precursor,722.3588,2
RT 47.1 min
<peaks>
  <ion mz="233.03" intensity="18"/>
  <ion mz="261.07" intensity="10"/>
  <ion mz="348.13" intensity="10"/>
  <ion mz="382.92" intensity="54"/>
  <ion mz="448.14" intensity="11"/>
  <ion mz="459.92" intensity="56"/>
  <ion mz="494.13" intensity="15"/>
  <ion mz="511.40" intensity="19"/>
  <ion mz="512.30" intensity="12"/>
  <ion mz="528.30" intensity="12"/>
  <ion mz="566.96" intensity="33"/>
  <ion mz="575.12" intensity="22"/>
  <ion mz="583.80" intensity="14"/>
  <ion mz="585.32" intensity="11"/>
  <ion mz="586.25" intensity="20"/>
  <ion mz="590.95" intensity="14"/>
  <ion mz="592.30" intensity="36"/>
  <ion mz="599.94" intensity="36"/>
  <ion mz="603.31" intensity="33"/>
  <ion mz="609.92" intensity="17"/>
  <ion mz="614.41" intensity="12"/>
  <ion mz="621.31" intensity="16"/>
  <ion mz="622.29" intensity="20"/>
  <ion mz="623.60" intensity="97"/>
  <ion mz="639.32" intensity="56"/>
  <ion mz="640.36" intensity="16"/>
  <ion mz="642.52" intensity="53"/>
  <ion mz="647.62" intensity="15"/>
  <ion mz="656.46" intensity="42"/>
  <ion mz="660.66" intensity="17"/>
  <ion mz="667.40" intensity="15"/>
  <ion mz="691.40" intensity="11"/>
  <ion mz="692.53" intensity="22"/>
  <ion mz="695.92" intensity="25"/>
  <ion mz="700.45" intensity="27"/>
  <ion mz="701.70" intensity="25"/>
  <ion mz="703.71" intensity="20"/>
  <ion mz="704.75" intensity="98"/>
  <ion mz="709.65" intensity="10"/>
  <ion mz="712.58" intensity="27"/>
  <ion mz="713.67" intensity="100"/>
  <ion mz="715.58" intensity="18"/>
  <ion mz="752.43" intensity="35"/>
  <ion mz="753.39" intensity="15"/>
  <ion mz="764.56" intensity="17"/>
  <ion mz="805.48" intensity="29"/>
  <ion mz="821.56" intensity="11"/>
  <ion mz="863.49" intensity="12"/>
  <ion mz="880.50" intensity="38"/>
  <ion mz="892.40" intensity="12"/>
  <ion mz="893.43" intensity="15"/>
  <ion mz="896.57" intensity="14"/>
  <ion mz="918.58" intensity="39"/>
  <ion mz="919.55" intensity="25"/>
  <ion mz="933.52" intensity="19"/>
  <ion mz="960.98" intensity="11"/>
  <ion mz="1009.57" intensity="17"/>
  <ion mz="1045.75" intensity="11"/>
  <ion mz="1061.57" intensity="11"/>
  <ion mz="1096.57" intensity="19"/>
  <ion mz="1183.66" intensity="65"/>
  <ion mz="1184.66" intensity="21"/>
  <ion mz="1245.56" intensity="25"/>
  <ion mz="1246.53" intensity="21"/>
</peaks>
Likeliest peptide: FISSEQLQQHLN
Conf.: 99%
Runners-up: none close
Mods: none; Molecular formula: C63H98N18O21; Calculated mass: 1442.7154 Da; Precursor error: -8.5 ppm; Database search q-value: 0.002; Taxon: Homo sapiens; Order not shown by the fragments: F1-I2
Assigned peaks: y4 = 511.40; y5 = 639.32; y6 = 752.43; y7 = 880.50; y8 = 1009.57; y9 = 1096.57; y10 = 1183.66; y10++ = 592.30; b2 = 261.07; b3 = 348.13; b7 = 805.48; b8 = 933.52; b9 = 1061.57; b10++ = 599.94; b11++ = 656.46; y5-H2O = 621.31; y5-NH3 = 622.29; y7-NH3 = 863.49; p-H2O++ = 713.67; y5 iso1 = 640.36; y6 iso1 = 753.39; y10 iso1 = 1184.66

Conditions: The sample was sourced from Homo sapiens. Cleaved with trypsin. Instrument: LTQ Orbitrap Velos; fragmentation: CID. The fragment scans are low resolution (about ±0.5 m/z).